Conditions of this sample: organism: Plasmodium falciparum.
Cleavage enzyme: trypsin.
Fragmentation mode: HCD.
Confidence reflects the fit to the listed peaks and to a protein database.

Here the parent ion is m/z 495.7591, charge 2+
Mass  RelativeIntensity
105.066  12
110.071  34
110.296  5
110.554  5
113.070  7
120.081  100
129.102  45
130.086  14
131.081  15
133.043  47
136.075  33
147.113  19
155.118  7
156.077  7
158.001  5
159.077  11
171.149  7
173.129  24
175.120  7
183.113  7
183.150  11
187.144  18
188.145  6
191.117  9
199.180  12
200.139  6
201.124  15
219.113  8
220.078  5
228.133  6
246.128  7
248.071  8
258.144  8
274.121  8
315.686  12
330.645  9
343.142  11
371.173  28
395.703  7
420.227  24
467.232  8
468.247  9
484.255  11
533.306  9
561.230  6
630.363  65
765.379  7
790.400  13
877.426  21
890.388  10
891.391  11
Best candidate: LSC(cam)PIC(cam)LK (very high)
PTMs: carbamidomethylation on C3 and carbamidomethylation on C6
Error: -0.2 ppm
Cleavages seen: 6 of 7
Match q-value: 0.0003
Peak labels: y1-H2O (129.102), y1-NH3 (130.086), immonium C(cam) (133.043), y1 (147.113), a2 (173.129), b2-H2O (183.113), b2 (201.124), y5(2+) (315.686), b3-H2O (343.142), internal-C(cam)PI (371.173), y6(2+) (395.703), y3 (420.227), internal-PIC(cam)L (484.255), y4 (533.306), y5 (630.363), y6 (790.400), y7 (877.426)